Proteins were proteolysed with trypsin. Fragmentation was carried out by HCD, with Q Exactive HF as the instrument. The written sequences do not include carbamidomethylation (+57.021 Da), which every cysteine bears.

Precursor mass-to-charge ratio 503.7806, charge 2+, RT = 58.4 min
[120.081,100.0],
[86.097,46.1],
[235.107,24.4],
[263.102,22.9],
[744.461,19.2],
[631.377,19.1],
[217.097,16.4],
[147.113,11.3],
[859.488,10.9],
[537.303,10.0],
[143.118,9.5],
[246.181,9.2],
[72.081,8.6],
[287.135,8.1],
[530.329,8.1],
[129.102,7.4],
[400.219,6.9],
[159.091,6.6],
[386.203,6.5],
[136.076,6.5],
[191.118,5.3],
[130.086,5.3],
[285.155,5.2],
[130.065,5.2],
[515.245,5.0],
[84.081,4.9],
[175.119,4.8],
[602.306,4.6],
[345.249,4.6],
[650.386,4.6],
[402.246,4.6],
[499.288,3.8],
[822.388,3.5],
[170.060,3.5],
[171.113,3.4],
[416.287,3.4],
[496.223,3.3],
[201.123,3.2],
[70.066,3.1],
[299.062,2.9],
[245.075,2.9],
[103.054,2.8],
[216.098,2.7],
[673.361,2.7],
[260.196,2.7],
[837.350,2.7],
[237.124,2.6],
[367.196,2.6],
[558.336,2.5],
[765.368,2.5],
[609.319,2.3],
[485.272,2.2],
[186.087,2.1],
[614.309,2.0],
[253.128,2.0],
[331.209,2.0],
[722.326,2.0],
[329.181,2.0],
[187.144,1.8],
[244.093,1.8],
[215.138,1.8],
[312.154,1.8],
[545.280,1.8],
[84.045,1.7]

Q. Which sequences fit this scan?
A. FDLTNAVVK, probability 99%

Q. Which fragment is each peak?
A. 72.081 immonium V, 84.081 immonium K-NH3, 86.097 immonium L/I, 120.081 immonium F, 129.102 y1-H2O, 130.086 y1-NH3, 143.118 internal AV-CO, 147.113 y1, 171.113 internal AV, 186.087 internal NA, 187.144 internal LT-CO, 215.138 internal LT, 216.098 internal TN, 235.107 a2, 246.181 y2, 263.102 b2, 285.155 internal NAV, 287.135 internal TNA, 329.181 internal LTN, 345.249 y3, 386.203 internal TNAV, 400.219 internal LTNA, 416.287 y4, 530.329 y5, 631.377 y6, 744.461 y7, 859.488 y8
Likely also present: VIHQMIIDGVAGVR, charge 3, m/z 503.28; its peaks: 175.119 y1, 331.209 y3, 402.246 y4, 558.336 y6, 609.319 b5, 673.361 y7